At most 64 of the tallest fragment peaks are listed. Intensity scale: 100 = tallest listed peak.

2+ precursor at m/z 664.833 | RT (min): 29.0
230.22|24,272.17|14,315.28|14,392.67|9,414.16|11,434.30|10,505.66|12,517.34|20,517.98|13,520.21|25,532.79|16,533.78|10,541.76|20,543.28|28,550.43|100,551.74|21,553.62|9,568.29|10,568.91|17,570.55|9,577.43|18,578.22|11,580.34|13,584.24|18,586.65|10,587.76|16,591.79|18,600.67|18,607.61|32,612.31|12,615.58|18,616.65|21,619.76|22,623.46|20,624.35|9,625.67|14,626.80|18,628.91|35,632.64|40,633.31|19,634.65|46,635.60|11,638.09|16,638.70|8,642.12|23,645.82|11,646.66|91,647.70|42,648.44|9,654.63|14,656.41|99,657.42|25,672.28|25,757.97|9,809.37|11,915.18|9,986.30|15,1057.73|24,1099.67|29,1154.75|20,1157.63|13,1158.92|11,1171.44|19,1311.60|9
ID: [+229.1629]-IAEEHGC[+57.0215]QR
P(correct): 0.99
Modifications: a TMT 6/10/11-plex tag on the N-terminus and carbamidomethylation on C7
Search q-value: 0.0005
Organism: Paratrimastix pyriformis
Precursor neutral mass: 1327.651 Da
Interpreted peaks:
a(1) 315.28
b(2) 414.16
y(4) 520.21
b(3) 543.28
b(4) 672.28
b(5) 809.37
y(7) 915.18
y(8) 986.30

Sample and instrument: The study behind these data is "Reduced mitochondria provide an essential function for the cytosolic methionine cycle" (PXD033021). The analysed material came from Paratrimastix pyriformis. Experimental condition: material: cells; tmt channels: differential centrifugation subcellular fractions (LOPIT). The peptides result from digestion with trypsin. For these measurements the instrument was Orbitrap Fusion and fragmentation was done by CID. Low-resolution MS/MS; allow 0.5 m/z on fragment masses.